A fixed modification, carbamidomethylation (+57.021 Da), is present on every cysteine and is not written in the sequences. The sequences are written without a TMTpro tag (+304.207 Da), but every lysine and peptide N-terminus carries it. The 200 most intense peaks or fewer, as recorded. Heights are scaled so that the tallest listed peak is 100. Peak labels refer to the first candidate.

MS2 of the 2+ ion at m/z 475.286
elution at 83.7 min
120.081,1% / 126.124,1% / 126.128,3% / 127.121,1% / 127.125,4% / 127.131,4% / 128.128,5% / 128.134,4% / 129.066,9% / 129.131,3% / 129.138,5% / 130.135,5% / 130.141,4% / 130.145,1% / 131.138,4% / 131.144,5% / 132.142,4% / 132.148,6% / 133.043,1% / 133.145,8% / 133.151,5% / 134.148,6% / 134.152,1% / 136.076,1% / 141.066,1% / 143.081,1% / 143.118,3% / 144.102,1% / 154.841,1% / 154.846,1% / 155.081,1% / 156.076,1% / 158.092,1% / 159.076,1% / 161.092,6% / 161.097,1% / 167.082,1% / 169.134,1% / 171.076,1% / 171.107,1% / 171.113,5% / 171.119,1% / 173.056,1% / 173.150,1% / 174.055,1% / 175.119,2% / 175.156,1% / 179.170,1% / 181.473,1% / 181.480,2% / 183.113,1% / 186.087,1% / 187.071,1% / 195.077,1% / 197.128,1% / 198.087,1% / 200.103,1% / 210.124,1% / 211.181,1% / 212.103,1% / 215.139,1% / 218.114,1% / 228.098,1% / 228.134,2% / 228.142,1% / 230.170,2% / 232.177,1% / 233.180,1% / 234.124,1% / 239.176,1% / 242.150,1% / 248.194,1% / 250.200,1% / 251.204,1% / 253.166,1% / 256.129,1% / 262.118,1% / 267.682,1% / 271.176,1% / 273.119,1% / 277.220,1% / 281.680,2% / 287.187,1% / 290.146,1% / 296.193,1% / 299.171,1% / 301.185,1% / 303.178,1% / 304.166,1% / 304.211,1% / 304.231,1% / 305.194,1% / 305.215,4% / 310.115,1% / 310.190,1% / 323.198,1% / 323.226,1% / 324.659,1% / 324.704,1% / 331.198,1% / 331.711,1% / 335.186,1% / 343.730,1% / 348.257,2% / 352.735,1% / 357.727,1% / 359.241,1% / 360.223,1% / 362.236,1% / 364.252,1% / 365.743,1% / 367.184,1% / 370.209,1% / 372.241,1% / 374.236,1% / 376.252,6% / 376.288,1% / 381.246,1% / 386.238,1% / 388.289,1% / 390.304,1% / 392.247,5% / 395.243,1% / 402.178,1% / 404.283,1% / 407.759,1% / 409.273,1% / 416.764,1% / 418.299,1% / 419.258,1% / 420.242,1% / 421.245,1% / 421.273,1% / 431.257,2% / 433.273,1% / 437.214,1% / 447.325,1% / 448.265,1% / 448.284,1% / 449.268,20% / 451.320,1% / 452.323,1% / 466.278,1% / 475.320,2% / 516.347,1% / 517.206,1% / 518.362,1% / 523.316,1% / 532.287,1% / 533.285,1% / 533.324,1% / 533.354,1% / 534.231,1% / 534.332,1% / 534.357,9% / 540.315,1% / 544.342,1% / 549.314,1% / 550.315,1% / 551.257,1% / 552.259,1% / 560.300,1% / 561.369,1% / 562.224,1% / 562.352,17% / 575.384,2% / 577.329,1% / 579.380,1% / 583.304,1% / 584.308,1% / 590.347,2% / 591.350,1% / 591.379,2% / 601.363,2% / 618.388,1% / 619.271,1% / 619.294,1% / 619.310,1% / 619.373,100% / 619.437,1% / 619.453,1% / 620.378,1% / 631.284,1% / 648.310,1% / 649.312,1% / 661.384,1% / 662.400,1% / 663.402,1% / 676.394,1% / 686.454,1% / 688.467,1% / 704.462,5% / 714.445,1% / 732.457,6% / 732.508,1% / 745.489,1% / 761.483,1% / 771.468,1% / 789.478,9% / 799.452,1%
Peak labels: y2+ at 161.092, y3+ at 218.114, y4+ at 331.198, b1+ at 392.247, b2+ at 449.268, b3+ at 562.352, b4+ at 619.373, b5+ at 732.457, b6+ at 789.478, y2-H2O+ at 143.081, y3-H2O+ at 200.103, b2-H2O+ at 431.257, b3-H2O+ at 544.342, b4-H2O+ at 601.363, b5-H2O+ at 714.445, b6-H2O+ at 771.468, a1+ at 364.252, a2+ at 421.273, a3+ at 534.357, a4+ at 591.379, a5+ at 704.462, a6+ at 761.483, precursor-H2O++ at 466.278, internal GA at 129.066, internal GL-CO at 143.118, internal GL at 171.113, internal GLG at 228.134, internal LGA at 242.150, internal GLGA at 299.171, cleaved tag at 305.215, tag reporter at 126.124, tag reporter at 126.128, tag reporter at 127.121, tag reporter at 127.125, tag reporter at 127.131, tag reporter at 128.128, tag reporter at 128.134, tag reporter at 129.131, tag reporter at 129.138, tag reporter at 130.135, tag reporter at 130.141, tag reporter at 130.145, tag reporter at 131.138, tag reporter at 131.144, tag reporter at 132.142, tag reporter at 132.148, tag reporter at 133.145, tag reporter at 133.151, tag reporter at 134.148, tag reporter at 134.152, b4+ 13C at 620.378
Possible peptides:
* SGLGLGAA (very high, 99%)
Modified residues: only the fixed ones
Molecular formula: C35[13C]7H73N9[15N]2O13
Theoretical neutral mass: 948.5565 Da
Explained intensity: 80%
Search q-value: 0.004
Taxon: Mus musculus
Stretches of unproven order: none

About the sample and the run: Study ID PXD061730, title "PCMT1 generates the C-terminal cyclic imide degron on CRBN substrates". Species in the dataset: Homo sapiens and Mus musculus. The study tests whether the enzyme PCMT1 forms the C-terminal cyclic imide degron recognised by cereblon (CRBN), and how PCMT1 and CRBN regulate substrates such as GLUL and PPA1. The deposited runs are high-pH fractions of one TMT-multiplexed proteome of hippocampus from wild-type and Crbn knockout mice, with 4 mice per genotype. Recorded for this sample: run type: fraction series; material: hippocampus; tmt channels: wild type and Crbn knockout mice (4 each); fraction: 10. The enzyme used for digestion was trypsin. Run on Orbitrap Eclipse, fragmented with HCD.